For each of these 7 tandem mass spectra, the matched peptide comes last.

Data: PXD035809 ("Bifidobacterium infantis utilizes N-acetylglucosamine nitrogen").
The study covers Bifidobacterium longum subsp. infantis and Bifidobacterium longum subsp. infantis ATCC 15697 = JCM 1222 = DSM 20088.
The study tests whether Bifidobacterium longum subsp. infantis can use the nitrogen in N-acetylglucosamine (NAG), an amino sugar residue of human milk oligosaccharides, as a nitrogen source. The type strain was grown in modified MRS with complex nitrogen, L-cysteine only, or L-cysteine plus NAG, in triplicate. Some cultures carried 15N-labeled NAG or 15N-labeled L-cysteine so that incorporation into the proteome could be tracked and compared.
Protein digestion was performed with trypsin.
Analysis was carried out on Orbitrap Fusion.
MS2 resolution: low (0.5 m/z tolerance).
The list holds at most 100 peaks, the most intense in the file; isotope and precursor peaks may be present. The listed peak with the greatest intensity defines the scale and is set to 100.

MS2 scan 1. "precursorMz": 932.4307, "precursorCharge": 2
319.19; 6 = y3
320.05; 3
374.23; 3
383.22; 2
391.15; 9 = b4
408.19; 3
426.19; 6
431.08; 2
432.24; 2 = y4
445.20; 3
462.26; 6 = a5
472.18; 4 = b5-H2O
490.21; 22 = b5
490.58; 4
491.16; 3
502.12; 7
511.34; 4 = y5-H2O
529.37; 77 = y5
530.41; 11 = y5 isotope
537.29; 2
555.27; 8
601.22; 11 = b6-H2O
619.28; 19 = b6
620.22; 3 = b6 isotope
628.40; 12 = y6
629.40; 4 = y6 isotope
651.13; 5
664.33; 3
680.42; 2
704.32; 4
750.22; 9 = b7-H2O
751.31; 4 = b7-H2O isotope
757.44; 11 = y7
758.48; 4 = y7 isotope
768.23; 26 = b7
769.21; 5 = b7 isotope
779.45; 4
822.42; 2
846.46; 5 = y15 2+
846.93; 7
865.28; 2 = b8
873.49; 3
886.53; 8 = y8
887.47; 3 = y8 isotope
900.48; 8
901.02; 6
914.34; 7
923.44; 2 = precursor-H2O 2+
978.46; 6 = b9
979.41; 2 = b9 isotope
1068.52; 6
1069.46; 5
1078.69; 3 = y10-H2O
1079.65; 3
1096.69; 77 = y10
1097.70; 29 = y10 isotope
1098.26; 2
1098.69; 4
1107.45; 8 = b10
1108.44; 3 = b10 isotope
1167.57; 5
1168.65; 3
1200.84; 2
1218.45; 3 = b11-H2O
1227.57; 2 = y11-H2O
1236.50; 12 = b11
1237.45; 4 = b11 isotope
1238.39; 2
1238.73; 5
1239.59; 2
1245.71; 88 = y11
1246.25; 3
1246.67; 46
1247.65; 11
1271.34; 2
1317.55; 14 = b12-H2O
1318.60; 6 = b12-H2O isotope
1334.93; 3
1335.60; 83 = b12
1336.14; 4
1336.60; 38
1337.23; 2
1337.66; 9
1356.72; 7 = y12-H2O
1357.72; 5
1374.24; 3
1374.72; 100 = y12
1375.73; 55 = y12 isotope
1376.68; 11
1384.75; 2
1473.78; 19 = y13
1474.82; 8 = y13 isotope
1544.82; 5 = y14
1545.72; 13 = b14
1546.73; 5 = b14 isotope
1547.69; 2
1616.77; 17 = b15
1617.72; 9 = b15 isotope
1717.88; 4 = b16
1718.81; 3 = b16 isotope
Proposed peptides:
#1 GDM[+15.9949]AVEC[+45.9877]PLEEVPLATK (0.90)
Observed mass: 1862.847 Da

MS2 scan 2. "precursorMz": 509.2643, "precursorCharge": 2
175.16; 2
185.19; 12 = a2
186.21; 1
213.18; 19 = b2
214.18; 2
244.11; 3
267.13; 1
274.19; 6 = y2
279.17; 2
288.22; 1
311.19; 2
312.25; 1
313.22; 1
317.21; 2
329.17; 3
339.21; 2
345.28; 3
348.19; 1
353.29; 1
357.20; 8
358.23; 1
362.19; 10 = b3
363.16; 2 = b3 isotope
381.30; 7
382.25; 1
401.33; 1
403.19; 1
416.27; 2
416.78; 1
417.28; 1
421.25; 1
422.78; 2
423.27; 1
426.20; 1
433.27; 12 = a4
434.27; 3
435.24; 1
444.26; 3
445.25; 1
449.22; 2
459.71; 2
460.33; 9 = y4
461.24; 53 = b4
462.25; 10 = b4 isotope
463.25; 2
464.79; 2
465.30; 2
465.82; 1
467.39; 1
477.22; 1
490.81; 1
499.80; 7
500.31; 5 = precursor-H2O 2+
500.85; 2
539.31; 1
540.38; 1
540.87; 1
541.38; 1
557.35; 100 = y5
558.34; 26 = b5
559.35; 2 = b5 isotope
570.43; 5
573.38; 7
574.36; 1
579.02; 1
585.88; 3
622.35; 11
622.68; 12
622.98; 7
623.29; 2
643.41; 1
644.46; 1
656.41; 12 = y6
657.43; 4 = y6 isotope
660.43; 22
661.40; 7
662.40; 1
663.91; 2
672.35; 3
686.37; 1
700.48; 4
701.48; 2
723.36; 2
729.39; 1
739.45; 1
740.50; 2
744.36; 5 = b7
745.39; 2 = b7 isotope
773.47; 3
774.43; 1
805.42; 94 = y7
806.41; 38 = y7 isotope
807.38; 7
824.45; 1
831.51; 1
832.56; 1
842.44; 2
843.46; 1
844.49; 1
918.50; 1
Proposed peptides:
#1 VLC[+45.9877]VPADVR (0.90)
Observed mass: 1016.514 Da

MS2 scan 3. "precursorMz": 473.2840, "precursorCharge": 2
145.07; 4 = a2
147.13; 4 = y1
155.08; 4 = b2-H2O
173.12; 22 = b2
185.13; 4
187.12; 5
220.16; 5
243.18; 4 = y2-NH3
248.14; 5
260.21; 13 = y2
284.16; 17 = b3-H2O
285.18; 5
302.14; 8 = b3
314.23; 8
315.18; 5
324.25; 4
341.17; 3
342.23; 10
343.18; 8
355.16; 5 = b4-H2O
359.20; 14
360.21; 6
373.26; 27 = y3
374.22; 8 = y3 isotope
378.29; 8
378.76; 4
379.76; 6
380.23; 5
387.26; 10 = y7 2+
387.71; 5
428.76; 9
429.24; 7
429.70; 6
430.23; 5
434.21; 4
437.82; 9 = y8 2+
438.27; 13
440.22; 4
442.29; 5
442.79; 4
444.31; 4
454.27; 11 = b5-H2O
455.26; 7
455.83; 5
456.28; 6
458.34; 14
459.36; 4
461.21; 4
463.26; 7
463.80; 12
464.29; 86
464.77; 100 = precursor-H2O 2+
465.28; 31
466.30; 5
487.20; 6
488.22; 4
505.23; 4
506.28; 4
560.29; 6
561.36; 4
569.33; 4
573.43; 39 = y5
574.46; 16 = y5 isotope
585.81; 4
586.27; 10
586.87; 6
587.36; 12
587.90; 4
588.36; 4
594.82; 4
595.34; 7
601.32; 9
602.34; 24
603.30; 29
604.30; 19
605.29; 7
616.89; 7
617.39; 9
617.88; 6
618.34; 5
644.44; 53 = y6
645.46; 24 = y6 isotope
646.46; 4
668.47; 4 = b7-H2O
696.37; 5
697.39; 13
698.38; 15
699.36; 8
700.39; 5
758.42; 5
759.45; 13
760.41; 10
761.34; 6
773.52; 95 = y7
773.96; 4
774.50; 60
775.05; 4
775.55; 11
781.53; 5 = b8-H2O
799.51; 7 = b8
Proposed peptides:
#1 ATEAVTILK (0.99)
Matched intensity: 41%
Backbone bonds with an ion: 7 of 8
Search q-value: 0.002
Observed mass: 944.553 Da

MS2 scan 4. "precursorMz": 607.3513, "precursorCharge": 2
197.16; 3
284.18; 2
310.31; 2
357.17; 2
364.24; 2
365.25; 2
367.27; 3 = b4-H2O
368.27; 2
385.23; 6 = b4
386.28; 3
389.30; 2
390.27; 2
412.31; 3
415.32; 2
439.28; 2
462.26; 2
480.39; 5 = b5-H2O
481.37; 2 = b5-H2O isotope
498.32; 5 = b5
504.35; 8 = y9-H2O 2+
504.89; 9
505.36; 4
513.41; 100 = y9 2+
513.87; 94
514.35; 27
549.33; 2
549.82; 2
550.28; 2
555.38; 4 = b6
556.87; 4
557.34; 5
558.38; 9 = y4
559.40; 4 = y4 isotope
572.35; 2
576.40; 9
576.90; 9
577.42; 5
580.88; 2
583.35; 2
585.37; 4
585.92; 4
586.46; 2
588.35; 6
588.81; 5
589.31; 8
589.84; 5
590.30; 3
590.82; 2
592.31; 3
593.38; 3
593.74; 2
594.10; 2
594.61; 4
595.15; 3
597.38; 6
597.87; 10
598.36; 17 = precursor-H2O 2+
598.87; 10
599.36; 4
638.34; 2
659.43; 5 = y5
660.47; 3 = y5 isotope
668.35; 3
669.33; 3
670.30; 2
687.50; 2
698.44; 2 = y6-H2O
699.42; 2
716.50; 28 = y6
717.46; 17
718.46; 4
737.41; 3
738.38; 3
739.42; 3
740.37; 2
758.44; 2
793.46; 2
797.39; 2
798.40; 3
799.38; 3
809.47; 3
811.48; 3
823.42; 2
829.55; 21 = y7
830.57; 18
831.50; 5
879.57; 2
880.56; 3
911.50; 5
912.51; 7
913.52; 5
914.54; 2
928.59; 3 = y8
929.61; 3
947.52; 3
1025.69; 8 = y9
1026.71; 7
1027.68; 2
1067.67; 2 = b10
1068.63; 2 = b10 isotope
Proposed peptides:
#1 TSPVIGTPWKK (0.99)
Matched intensity: 36%
Backbone bonds with an ion: 7 of 10
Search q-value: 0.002
Observed mass: 1212.688 Da

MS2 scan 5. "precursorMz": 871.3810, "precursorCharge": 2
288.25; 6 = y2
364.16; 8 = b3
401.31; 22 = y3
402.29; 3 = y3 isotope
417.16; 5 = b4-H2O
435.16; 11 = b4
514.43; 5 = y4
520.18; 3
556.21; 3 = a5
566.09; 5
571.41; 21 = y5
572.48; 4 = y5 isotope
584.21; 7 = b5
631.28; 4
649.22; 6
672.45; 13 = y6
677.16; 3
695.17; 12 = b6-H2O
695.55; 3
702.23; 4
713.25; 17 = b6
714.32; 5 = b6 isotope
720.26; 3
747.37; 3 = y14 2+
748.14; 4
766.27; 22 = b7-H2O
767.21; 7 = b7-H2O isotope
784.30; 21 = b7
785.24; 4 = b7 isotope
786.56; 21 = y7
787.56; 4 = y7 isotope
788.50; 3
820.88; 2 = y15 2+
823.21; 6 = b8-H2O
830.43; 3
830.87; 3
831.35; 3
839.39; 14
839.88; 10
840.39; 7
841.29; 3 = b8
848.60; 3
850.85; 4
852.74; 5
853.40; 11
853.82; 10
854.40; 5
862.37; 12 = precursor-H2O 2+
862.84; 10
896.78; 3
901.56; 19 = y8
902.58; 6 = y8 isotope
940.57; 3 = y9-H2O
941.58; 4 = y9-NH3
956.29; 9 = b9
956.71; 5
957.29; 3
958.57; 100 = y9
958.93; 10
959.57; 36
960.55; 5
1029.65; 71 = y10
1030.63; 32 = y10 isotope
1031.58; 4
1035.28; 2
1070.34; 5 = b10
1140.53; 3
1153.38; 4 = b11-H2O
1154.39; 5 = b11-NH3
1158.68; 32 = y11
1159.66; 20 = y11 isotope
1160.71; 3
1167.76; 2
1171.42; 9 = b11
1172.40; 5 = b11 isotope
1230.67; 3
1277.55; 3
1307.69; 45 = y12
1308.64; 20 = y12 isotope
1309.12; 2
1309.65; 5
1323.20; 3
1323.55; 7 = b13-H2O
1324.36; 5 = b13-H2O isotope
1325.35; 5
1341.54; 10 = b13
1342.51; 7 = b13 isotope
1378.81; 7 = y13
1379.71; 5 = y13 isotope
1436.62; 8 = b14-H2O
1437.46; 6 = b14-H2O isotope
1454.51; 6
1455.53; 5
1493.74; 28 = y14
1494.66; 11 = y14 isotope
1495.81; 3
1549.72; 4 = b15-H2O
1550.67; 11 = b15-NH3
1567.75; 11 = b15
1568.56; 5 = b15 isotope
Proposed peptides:
#1 TM[+15.9949]DAC[+45.9877]EAGDNTGLLLR (0.90)
Observed mass: 1740.747 Da

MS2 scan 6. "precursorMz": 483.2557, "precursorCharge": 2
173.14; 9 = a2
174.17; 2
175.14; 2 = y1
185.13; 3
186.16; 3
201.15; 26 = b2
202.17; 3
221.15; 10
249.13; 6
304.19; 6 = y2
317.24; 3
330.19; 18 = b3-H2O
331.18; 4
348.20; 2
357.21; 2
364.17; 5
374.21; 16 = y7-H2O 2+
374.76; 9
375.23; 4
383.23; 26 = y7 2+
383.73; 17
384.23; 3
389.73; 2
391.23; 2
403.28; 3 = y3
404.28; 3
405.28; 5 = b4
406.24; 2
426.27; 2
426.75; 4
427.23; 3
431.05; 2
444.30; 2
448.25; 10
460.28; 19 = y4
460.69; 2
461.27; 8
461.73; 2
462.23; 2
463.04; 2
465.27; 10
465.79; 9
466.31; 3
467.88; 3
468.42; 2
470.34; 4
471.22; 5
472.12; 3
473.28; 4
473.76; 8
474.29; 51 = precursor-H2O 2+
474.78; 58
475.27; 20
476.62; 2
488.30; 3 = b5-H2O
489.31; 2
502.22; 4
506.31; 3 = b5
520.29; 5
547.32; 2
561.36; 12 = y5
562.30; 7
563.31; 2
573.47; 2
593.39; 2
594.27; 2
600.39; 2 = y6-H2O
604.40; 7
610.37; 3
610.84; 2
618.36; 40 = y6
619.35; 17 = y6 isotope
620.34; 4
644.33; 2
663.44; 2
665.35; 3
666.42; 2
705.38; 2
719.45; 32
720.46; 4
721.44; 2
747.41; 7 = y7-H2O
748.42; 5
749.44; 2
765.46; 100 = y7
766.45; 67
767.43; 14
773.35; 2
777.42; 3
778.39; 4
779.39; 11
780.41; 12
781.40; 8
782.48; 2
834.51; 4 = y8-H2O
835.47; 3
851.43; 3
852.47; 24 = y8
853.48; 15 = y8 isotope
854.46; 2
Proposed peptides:
#1 ISFGTGVER (0.99)
Matched intensity: 46%
Backbone bonds with an ion: 8 of 8
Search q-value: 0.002
Observed mass: 964.497 Da

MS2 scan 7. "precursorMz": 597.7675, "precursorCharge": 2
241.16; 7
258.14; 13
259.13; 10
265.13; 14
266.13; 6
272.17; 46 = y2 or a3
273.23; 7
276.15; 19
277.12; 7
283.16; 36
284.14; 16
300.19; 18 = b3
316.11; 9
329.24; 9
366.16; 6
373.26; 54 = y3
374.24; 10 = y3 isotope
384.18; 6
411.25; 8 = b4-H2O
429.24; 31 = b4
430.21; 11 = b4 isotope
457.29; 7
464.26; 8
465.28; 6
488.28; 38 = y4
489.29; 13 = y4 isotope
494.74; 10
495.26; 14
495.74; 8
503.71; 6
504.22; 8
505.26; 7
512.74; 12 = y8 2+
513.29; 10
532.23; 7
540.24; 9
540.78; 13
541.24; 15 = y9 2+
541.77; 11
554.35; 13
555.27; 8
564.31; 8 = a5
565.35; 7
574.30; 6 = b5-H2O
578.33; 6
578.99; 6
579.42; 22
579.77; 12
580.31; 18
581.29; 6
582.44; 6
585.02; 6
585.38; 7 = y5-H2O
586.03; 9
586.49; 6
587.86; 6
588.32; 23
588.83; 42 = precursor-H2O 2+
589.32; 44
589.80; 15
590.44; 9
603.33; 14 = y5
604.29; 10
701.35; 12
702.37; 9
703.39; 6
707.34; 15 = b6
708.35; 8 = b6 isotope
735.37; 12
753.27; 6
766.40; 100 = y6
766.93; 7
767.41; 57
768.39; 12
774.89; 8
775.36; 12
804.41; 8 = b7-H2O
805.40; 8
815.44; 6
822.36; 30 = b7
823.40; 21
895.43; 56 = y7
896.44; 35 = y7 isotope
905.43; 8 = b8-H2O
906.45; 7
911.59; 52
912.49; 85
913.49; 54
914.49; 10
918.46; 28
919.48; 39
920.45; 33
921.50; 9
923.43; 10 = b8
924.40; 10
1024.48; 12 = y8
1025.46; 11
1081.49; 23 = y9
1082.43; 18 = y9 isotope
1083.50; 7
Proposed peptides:
#1 LGEEYDDTPR (0.99)
Matched intensity: 39%
Backbone bonds with an ion: 8 of 9
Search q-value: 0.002
Observed mass: 1193.520 Da